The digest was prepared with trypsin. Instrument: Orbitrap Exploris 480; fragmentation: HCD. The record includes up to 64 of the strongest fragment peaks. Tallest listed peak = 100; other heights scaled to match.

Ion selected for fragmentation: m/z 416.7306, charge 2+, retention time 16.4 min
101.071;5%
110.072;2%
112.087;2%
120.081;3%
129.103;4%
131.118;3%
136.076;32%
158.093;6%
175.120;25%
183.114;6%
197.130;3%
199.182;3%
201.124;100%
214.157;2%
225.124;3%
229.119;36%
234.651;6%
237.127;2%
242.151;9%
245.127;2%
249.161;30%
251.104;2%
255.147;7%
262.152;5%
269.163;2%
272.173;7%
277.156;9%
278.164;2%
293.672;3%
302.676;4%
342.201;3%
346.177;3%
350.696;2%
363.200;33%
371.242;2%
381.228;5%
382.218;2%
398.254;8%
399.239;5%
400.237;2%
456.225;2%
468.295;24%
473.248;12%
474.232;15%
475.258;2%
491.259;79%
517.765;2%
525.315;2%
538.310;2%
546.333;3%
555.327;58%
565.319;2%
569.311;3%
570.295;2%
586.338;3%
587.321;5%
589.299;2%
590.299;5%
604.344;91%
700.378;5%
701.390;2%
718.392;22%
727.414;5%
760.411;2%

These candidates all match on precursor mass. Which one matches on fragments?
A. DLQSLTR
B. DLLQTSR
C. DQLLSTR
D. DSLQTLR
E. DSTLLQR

B, peptide DLLQTSR.

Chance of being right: 99%
Ion assignments: 101.071: imm Q, 112.087: imm R-NH3, 158.093: y1-NH3, 175.120: y1, 201.124: a2, 214.157: int(LQ-CO), 229.119: b2, 237.127: y4-H2O(2+), 242.151: int(LQ), 245.127: y2-NH3, 262.152: y2, 293.672: y5-H2O(2+), 302.676: y5(2+), 342.201: b3, 346.177: y3-NH3, 363.200: y3, 473.248: y4-H2O, 474.232: y4-NH3, 491.259: y4, 586.338: y5-H2O, 587.321: y5-NH3, 604.344: y5